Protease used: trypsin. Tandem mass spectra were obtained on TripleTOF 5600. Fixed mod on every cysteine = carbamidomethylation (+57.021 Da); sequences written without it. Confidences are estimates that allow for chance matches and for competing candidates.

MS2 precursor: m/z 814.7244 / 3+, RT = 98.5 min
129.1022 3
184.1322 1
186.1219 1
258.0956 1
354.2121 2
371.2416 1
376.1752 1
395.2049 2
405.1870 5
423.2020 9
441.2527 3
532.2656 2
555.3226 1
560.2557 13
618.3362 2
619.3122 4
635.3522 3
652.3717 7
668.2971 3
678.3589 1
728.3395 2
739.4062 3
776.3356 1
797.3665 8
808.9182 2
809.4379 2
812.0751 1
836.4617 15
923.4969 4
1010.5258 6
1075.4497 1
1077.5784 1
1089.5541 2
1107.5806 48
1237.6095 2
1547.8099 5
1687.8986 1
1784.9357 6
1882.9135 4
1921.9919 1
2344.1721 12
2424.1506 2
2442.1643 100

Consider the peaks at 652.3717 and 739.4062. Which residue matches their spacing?
The residue mass of serine (S) is 87.0320, which matches the gap of 87.0345.

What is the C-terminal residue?
Arginine, i.e. R.

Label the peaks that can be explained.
[(371.2416, "y(3) +PVR"), (186.1219, "y(3)²⁺"), (555.3226, "y(5) +PS"), (652.3717, "y(6) +P"), (739.4062, "y(7) +S"), (836.4617, "y(8) +P"), (923.4969, "y(9) +S"), (1010.5258, "y(10) +S"), (1107.5806, "y(11) +P"), (618.3362, "y(12)²⁺ +K"), (1547.8099, "y(16)"), (1882.9135, "y(19) +PAS[+79.9663]"), (423.2020, "b(4)"), (560.2557, "b(5) +H"), (728.3395, "b(7) +PA"), (668.2971, "b(13)²⁺"), (354.2121, "y(3)-NH3"), (441.2527, "y(4)-NH3"), (635.3522, "y(6)-NH3"), (1089.5541, "y(11)-H2O"), (808.9182, "y(17)-H3PO4²⁺"), (1687.8986, "y(18)-H3PO4"), (1784.9357, "y(19)-H3PO4"), (1921.9919, "y(20)-H3PO4"), (405.1870, "b(4)-H2O"), (797.3665, "b(8)-H3PO4"), (1075.4497, "b(10)-H2O"), (1237.6095, "b(13)-H3PO4"), (619.3122, "b(13)-H3PO4²⁺"), (395.2049, "a(4)"), (532.2656, "a(5)"), (2442.1643, "precursor"), (376.1752, "internal-THH")]

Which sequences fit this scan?
[+42.0106]-AATHHPAS[+79.9663]PTGGKPSSPSPPSPVR
Conf.: 0.99

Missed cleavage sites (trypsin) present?
No, none.

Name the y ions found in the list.
y3, y5, y6, y7, y8, y9, y10, y11, y12, y16 and y19.